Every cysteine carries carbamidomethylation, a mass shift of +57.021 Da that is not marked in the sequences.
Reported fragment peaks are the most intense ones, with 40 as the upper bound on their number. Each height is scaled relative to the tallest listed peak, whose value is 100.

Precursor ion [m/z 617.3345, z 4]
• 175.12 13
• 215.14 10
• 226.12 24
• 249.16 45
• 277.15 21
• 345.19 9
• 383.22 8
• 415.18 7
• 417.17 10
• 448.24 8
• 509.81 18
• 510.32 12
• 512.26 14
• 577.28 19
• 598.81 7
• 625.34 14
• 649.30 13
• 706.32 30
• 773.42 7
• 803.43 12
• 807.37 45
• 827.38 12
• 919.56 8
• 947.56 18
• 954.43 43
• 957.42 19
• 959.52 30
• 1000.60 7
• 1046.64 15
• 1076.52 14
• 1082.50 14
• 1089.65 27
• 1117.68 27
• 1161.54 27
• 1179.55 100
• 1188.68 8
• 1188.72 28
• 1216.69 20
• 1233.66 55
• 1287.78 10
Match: HIKPTTIVGVAAVPGAFTEEICR (confidence 99%)
Mods: only the fixed ones | Elemental formula: C110H180N30O32S | Monoisotopic mass: 2465.3101 Da | Mass error: -0.5 ppm | Share of listed intensity explained: 59% | Bonds covered: 12 of 22 | Precursor neutral mass: 2465.309 Da | Order not fixed by the main ion series: H1-G9, G15-A16, I21-C22
Ion assignments: y10 at 1179.55, prec++ at 1233.66, y6 at 807.37, y7 at 954.43, y5 at 706.32, b12 at 1188.72, b11 at 1117.68, y10-H2O at 1161.54, int(PGA) at 226.12, y4 at 577.28, b9 at 947.56, b10 at 1046.64, y9 at 1082.50, y1 at 175.12, int(TI) at 215.14, b13 at 1287.78, y3 at 448.24

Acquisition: Sample: Nematostella vectensis. Protease used: trypsin. Instrument for these spectra: Q Exactive. Fragment peaks have been charge-reduced to 1+ wherever their charge could be determined.